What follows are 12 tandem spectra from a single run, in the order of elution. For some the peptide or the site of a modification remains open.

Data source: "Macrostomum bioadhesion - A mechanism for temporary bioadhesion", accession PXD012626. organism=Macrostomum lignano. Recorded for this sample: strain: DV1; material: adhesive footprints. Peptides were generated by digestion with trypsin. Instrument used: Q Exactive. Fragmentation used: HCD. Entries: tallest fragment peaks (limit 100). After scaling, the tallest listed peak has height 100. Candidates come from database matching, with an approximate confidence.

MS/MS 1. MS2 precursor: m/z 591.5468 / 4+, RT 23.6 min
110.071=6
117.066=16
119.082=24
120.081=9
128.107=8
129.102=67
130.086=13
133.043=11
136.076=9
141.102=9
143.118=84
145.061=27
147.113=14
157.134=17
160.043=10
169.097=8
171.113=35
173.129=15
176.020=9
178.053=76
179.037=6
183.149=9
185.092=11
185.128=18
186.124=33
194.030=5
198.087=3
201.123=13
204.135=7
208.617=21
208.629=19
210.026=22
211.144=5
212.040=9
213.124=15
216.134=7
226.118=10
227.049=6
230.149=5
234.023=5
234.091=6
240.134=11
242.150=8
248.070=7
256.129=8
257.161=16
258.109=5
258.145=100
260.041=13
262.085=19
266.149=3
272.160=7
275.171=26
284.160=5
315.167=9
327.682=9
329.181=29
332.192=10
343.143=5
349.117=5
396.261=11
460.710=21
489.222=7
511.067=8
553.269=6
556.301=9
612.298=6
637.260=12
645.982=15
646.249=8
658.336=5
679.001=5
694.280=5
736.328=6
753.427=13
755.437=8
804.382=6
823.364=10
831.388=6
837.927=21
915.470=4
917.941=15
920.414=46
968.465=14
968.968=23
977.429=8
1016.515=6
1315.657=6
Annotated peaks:
147.113: y1 +K
275.171: y2 +Q
637.260: y5 +SC[+57.0215]D
736.328: y6 +V
823.364: y7 +S
920.414: y8 +P
460.710: y8^2
553.269: y10^2 +GK
837.927: y15^2
917.941: y16^2 +C[+57.0215]
612.298: y16^3
968.465: y17^2 +T
645.982: y17^3
679.001: y18^3 +V
145.061: b2 +SG
258.145: b3 +L
329.181: b4 +A
1315.657: b13
658.336: b13^2
129.102: y1-H2O
130.086: y1-NH3
257.161: y2-H2O
240.134: b3-H2O
117.066: a2
230.149: a3
242.150: int. GLA
266.149: int. PSV-H2O
272.160: int. AVT
284.160: int. PSV
349.117: int. TC[+57.0215]S
396.261: int. K[+57.0215]PI
646.249: int. PSVSC[+57.0215]D
133.043: imm C(cam)
968.968: y17^2 iso1
Best hit: SGLAVTC[+57.0215]SSK[+57.0215]PIGKPSVSC[+57.0215]DQK
Conf.: likely, 70%

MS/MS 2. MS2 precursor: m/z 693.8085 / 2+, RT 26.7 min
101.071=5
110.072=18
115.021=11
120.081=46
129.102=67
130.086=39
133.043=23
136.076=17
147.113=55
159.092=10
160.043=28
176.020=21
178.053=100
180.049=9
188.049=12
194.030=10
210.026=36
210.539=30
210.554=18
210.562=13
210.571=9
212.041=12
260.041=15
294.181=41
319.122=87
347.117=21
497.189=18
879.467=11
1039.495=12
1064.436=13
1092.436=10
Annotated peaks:
147.113: y1 +K
294.181: y2 +F
879.467: y7
1039.495: y8 +C[+57.0215]
347.117: b2 +C[+57.0215]W
497.189: b7^2
1092.436: b8 +V
129.102: y1-H2O
130.086: y1-NH3
133.043: a1
319.122: a2
1064.436: a8
101.071: imm Q
120.081: imm F
159.092: imm W
Best hit: C[+57.0215]WC[+57.0215]SDRQVFK isolated at M+1
Conf.: confident, 99%
Calculated mass: 1384.6016 Da
Backbone bonds with an ion: 5 of 9
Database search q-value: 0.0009
Order not shown by the fragments: C1-W2, S4-Q7

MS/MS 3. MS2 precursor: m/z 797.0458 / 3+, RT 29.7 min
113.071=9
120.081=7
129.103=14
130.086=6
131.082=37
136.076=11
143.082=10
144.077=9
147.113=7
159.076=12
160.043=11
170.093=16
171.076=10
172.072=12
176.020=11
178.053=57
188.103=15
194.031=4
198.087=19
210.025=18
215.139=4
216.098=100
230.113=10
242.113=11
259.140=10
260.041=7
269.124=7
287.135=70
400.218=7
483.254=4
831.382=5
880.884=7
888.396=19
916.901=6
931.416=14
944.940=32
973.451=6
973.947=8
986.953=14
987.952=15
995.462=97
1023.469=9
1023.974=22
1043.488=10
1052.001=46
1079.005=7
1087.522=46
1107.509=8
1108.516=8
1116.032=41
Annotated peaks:
147.113: y1 +K
831.382: y12^2
888.396: y13^2 +N
944.940: y14^2 +L
995.462: y15^2 +T
1052.001: y16^2 +I
1087.522: y17^2 +A
1116.032: y18^2 +G
159.076: b1 +[+57.0215]-T
216.098: b2 +G
287.135: b3 +A
400.218: b4 +I
129.103: y1-H2O
130.086: y1-NH3
986.953: y15-NH3^2
1043.488: y16-NH3^2
1079.005: y17-NH3^2
1107.509: y18-NH3^2
198.087: b2-H2O
269.124: b3-H2O
483.254: b5-H2O
131.082: a1
188.103: a2
259.140: a3
215.139: int. IT
136.076: imm Y
Best hit: [+57.0215]-TGAITLNNC[+57.0215]RQAC[+57.0215]WRYGYK
Conf.: possible, 40%

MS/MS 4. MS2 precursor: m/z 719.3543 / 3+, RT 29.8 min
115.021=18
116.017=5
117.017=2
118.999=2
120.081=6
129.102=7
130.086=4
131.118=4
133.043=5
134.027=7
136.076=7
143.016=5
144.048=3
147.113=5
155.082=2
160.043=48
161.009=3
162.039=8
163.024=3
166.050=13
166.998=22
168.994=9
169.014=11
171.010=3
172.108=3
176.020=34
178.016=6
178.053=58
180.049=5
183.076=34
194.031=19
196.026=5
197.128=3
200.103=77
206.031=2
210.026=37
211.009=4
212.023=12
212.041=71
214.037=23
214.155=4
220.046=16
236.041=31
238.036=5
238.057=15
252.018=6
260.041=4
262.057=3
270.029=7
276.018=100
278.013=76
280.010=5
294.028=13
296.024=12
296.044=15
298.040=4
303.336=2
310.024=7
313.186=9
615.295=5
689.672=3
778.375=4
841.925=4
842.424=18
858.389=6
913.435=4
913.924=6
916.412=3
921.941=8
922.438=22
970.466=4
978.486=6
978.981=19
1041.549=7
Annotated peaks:
147.113: y1 +K
1041.549: y8
842.424: y14^2
922.438: y15^2 +C[+57.0215]
615.295: y15^3
978.981: y16^2 +I
200.103: b2 +AQ
313.186: b3 +I
129.102: y1-H2O
130.086: y1-NH3
913.435: y15-H2O^2
913.924: y15-NH3^2
970.466: y16-NH3^2
183.076: b2-NH3
172.108: a2
120.081: imm F
133.043: imm C(cam)
136.076: imm Y
Best hit: AQIC[+57.0215]GGAWRN[+0.9840]NVYRTNFK
Conf.: likely, 75%

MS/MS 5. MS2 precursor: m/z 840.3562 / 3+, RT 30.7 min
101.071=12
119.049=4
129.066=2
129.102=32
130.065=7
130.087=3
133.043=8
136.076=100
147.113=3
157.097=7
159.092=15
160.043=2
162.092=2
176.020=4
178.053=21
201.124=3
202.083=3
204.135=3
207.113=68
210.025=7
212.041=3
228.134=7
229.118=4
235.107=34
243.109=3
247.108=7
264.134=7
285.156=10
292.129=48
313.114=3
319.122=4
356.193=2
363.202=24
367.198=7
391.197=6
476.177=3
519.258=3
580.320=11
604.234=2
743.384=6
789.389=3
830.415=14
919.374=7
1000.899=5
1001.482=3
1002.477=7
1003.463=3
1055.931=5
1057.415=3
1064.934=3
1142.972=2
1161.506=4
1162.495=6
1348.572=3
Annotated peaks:
147.113: y1 +K
204.135: y2 +G
367.198: y3 +Y
580.320: y5 +GR
743.384: y6 +Y
830.415: y7 +S
1162.495: y10 +C[+57.0215]GN[+0.9840]
1348.572: y11 +W
919.374: y15^2
1000.899: y16^2 +Y
1064.934: y17^2 +Q
1142.972: y19^2 +GV
235.107: b2 +YA
292.129: b3 +G
391.197: b4 +V
519.258: b5 +Q
129.102: y1-H2O
130.087: y1-NH3
1055.931: y17-H2O^2
207.113: a2
264.134: a3
363.202: a4
129.066: int. AG
157.097: int. GV
202.083: int. SN
228.134: int. VQ
243.109: int. NQ
285.156: int. GVQ
356.193: int. AGVQ
101.071: imm Q
133.043: imm C(cam)
136.076: imm Y
159.092: imm W
Best hit: YAGVQYSNQC[+57.0215]WC[+57.0215]GN[+0.9840]SYGRYGK
Conf.: probable, 90%
Calculated mass: 2518.0430 Da
Mass error: +1.5 ppm
Backbone bonds with an ion: 13 of 20
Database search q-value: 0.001
Order not shown by the fragments: Y1-A2, S7-C10, C12-N14, G17-R18

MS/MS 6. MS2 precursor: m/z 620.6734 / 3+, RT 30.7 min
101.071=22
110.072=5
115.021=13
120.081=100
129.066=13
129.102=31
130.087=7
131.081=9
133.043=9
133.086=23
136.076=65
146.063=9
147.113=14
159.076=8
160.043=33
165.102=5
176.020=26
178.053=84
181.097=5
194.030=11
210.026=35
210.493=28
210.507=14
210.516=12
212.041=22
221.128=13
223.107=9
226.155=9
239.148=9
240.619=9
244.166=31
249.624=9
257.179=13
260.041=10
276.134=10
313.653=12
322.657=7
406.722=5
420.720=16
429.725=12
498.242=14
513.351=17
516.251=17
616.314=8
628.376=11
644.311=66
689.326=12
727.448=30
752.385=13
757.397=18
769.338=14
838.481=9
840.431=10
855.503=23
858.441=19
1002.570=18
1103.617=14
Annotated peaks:
147.113: y1 +K
244.166: y2 +P
513.351: y4 +RL
257.179: y4^2
628.376: y5 +D
727.448: y6 +V
855.503: y7 +Q
1002.570: y8 +F
1103.617: y9 +T
516.251: b5
644.311: b6 +Q
322.657: b6^2
757.397: b7 +L
858.441: b8 +T
429.725: b8^2
752.385: b13^2
129.102: y1-H2O
130.087: y1-NH3
226.155: y2-H2O
838.481: y7-NH3
498.242: b5-H2O
249.624: b5-H2O^2
313.653: b6-H2O^2
840.431: b8-H2O
420.720: b8-H2O^2
616.314: a6
276.134: int. FQ
101.071: imm Q
120.081: imm F
Best hit: [+57.0215]-RGGSTQLTFQVDRLPK
Conf.: likely, 65%

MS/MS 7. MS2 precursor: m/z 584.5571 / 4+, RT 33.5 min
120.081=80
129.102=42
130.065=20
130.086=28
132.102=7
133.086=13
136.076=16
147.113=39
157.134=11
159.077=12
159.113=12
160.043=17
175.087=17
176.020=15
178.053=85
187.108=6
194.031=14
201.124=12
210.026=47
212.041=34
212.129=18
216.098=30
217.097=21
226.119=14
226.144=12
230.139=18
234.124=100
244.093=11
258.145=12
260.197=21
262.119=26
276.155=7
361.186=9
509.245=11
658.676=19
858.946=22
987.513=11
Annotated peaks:
147.113: y1 +K
260.197: y2 +I
509.245: y8^2
858.946: y15^2
987.513: y18^2 +SGI
658.676: y18^3
262.119: b2 +NF
361.186: b3 +V
129.102: y1-H2O
130.086: y1-NH3
234.124: a2
159.113: int. VS-CO
187.108: int. VS
201.124: int. VT
258.145: int. SGI
120.081: imm F
Best hit: NFVSGIAVTRSGKPC[+57.0215]QGWEIK isolated at M+1
Conf.: probable, 90%
Calculated mass: 2333.1950 Da
Backbone bonds with an ion: 6 of 20
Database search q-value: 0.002
Order not shown by the fragments: N1-F2, S4-I6, A7-K13, P14-E19

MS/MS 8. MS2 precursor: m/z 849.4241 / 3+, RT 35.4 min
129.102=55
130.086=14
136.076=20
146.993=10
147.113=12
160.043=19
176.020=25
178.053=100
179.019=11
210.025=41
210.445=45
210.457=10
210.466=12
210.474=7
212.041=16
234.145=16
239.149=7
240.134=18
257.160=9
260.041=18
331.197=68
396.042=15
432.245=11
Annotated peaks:
147.113: y1 +K
234.145: y2 +S
331.197: y3 +P
432.245: y4 +T
257.160: b2 +KQ
129.102: y1-H2O
130.086: y1-NH3
239.149: b2-H2O
240.134: b2-NH3
136.076: imm Y
Best hit: KQIC[+57.0215]GGTWRNLIYETEYTPSK isolated at M+2
Conf.: probable, 90%
Calculated mass: 2543.2479 Da
Backbone bonds with an ion: 5 of 20
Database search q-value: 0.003
Order not shown by the fragments: K1-Q2, I3-Y17

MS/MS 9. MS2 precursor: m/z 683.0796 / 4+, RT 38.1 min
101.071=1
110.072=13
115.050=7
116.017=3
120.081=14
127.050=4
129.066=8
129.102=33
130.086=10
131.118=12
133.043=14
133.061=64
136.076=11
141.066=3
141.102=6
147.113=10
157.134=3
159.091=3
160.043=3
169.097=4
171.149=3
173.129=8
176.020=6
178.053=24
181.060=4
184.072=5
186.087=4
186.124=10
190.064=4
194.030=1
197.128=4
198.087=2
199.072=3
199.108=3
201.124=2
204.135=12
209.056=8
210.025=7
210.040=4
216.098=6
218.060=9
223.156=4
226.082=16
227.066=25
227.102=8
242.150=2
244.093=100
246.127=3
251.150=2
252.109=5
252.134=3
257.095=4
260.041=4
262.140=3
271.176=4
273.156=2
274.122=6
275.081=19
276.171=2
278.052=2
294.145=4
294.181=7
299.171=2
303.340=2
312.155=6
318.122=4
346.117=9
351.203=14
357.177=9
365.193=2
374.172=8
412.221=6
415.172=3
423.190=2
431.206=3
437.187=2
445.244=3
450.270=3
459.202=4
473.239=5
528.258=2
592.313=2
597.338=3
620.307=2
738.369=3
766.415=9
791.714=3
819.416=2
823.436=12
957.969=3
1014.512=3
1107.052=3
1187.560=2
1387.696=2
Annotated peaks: none made
Best hit: unassigned

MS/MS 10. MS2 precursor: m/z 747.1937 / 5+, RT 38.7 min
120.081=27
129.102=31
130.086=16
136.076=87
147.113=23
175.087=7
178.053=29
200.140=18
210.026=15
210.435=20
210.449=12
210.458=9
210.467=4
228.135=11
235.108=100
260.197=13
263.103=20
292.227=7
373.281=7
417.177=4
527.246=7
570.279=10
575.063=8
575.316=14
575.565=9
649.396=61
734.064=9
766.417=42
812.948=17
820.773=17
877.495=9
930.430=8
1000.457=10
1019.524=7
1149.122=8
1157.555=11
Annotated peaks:
147.113: y1 +K
260.197: y2 +L
373.281: y3 +L
649.396: y12^2
812.948: y15^2 +PDD
734.064: y21^3
1149.122: y22^2 +P
766.417: y22^3
820.773: y23^3 +Y
263.103: b2 +DF
930.430: b9
1157.555: b11 +IN
129.102: y1-H2O
130.086: y1-NH3
417.177: b4-H2O
570.279: b11-H2O^2
235.108: a2
200.140: int. IN-CO
228.135: int. IN
120.081: imm F
136.076: imm Y
Best hit: DFTAIHTGSINIYPSSSSVKPDDVRPTATGIELLK isolated at M+2
Conf.: probable, 90%
Calculated mass: 3728.9261 Da
Backbone bonds with an ion: 11 of 34
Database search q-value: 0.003
From protein: VWFD domain-containing protein (BOX15_Mlig026350g1, A0A267GUZ7)
Order not shown by the fragments: D1-F2, T3-S9, I10-N11, S15-K20, P21-D23, V24-E32

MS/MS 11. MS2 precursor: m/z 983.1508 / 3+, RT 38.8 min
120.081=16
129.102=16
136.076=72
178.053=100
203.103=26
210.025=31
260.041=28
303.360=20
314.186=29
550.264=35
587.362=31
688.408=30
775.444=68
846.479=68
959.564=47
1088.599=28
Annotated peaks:
587.362: y6
688.408: y7 +T
775.444: y8 +S
846.479: y9 +A
959.564: y10 +L
1088.599: y11 +E
203.103: b2 +TT
129.102: y1-H2O
136.076: imm Y
Best hit: TTYC[+57.0215]GAGWRN[+0.9840]SVYATGLELASTGAGVRK
Conf.: likely, 75%
Alternative assignments: TTYC[+57.0215]GAGWRNSVYATGLELASTGAGVRK isolated at M+1, unlikely, 15%
Either deamidation, or the instrument picked a heavier isotope.

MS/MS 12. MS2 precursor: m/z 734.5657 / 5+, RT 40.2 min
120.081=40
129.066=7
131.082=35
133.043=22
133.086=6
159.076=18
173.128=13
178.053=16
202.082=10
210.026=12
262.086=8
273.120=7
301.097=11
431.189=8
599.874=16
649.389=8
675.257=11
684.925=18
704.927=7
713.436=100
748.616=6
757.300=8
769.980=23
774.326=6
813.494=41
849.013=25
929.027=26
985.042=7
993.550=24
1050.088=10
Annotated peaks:
599.874: y10^2
684.925: y12^2 +GL
713.436: y13^2 +G
769.980: y14^2 +I
813.494: y15^2 +S
849.013: y16^2 +A
929.027: y17^2 +C[+57.0215]
993.550: y18^2 +E
1050.088: y19^2 +I
159.076: b2 +SA
273.120: b3 +N
431.189: b5 +SA
675.257: b7 +ED
774.326: b8 +V
704.927: y13-NH3^2
985.042: y18-NH3^2
757.300: b8-NH3
131.082: a2
202.082: int. NS
262.086: int. TC[+57.0215]
120.081: imm F
133.043: imm C(cam)
Best hit: SANSAEDVATC[+57.0215]SNNFIEC[+57.0215]ASIGGLGLQTNRIRIK isolated at M+2
Conf.: probable, 85%
Calculated mass: 3665.7890 Da
Backbone bonds with an ion: 14 of 33
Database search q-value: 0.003
Order not shown by the fragments: S1-A2, S4-A5, E6-D7, A9-F15, G23-L24, G25-K34